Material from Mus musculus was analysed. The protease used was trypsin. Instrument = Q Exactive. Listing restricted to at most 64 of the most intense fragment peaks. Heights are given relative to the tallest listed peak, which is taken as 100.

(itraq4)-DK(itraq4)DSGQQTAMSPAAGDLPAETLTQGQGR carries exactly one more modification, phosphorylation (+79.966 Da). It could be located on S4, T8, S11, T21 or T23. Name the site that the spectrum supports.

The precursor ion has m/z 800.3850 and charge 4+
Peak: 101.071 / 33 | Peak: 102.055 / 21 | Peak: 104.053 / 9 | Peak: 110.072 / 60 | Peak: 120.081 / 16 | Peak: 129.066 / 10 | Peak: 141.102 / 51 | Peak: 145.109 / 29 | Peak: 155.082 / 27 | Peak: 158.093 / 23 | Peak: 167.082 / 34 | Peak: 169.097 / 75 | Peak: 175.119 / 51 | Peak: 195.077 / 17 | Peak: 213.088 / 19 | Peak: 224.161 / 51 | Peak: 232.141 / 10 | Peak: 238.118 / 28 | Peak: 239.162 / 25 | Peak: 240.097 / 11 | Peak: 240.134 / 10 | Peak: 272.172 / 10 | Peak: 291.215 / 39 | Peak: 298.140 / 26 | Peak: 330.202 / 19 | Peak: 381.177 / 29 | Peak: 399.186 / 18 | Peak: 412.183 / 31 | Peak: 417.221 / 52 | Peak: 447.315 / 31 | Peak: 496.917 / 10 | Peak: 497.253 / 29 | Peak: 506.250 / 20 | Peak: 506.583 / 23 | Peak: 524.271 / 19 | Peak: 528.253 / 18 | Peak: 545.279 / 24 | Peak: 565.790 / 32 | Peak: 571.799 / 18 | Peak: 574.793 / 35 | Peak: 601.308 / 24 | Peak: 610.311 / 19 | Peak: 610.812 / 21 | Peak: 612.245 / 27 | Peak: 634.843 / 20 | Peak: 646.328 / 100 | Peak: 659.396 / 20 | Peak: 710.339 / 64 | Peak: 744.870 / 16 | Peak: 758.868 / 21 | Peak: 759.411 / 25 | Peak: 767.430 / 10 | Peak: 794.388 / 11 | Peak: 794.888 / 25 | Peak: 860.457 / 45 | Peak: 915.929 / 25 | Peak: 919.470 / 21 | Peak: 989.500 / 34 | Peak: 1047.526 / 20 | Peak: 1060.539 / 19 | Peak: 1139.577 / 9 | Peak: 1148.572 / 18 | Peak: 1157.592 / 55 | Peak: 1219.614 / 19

The observation of b8 2+ at 574.793, b9 2+ at 610.311 and b9 at 1219.614 is consistent with S11 and inconsistent with T8. b8 2+ at 574.793, b6 at 919.470 and b7 at 1047.526: consistent with S11, not with S4. With the modification on S11 there is a fit to y8 at 860.457, y9 at 989.500 and y11 at 1157.592; with it on T21 there is not. S11 is the modified position, so the peptide reads (itraq4)-DK(itraq4)DSGQQTAMS(ph)PAAGDLPAETLTQGQGR.

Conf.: 99%
Peak identities: y1 = 175.119; y2 = 232.141; y4 = 417.221; y5 = 545.279; y6 = 646.328; y7 = 759.411; y8 = 860.457; y9 = 989.500; y10 = 1060.539; y11 = 1157.592; b6 = 919.470; b7 = 1047.526; b7 2+ = 524.271; b8 = 1148.572; b8 2+ = 574.793; b9 = 1219.614; b9 2+ = 610.311; y1-NH3 = 158.093; y5-NH3 = 528.253; y11-H2O = 1139.577; b8-H2O 2+ = 565.790; b9-H2O 2+ = 601.308; b11-H3PO4 2+ = 710.339; b12-H3PO4 2+ = 758.868; b13-H3PO4 2+ = 794.388; b16-H3PO4 2+ = 915.929; internal-AG = 129.066; internal-PA-CO = 141.102; internal-PA = 169.097; internal-PAA = 240.134; internal-PAE = 298.140; internal-PAET = 399.186; internal-PAAGD = 412.183; immonium Q = 101.071; immonium E = 102.055; immonium M = 104.053; tag ion = 145.109; b9 2+ isotope = 610.812